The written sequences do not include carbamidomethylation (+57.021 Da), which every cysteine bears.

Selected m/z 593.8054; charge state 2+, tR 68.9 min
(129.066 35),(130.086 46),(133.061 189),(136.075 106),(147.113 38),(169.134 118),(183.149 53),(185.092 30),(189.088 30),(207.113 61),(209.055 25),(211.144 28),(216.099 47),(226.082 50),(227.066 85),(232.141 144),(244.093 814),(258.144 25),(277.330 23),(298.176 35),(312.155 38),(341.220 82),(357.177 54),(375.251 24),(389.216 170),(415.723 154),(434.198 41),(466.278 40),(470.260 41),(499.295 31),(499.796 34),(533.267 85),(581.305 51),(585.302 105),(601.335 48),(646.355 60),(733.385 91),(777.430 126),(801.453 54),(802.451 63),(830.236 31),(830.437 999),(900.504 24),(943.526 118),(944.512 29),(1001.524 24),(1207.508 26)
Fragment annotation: 183.149 = int LP-CO; 185.092 = int PS; 211.144 = int LP; 216.099 = a2; 226.082 = b2-H2O; 227.066 = b2-NH3; 232.141 = y2; 244.093 = b2; 298.176 = int LPS; 357.177 = b3; 415.723 = y8^2; 434.198 = y4; 533.267 = y5; 646.355 = y6; 733.385 = y7; 830.437 = y8; 943.526 = y9
Possible sequences:
#1 DQLPSIVSDGR | near certain, 99%
Calculated mass: 1185.5990 Da
Precursor mass error: -2.3 ppm
Cleavages seen: 7 of 10
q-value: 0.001
Order not fixed by the main ion series: D1-Q2, S8-D9, G10-R11

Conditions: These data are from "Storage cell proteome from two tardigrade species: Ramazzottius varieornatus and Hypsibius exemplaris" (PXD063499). Organisms in this study: Ramazzottius varieornatus and Hypsibius exemplaris. Cleaved with trypsin. Instrument and fragmentation method: Orbitrap Exploris 480, HCD.